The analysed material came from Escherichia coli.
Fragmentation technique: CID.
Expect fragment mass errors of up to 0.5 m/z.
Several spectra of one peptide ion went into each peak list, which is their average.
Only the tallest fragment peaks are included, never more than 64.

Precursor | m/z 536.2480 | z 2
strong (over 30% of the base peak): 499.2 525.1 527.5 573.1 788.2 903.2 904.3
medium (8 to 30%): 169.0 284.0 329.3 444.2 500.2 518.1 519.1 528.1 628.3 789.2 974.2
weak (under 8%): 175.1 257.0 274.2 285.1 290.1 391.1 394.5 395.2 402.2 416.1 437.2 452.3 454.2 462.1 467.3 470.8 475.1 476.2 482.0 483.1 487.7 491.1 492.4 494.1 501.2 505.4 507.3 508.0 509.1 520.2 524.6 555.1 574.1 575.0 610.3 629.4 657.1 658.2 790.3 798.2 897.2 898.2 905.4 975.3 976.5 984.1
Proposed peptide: PADC[+57.0215]EPQVR (near certain)
Formula: C43H70N14O16S | Theoretical neutral mass: 1070.4815 Da | Intensity explained: 70% | Bond coverage: 8 of 8 | Protein's organism: Escherichia coli | Residues whose order the peaks leave open: none
Annotated peaks: y1 175.1, y2 274.2, y3 402.2, y4 499.2, y5 628.3, y6 788.2, y7 903.2, y8 974.2, b2 169.0, b3 284.0, b4 444.2, b5 573.1, b7 798.2, b8 897.2, y2-NH3 257.0, y5-H2O 610.3, b5-H2O 555.1, p-H2O++ 527.5, p-NH3++ 528.1, y4 isotope 500.2, b5 isotope 574.1, y5 isotope 629.4, y6 isotope 789.2, b8 isotope 898.2, y7 isotope 904.3, y8 isotope 975.3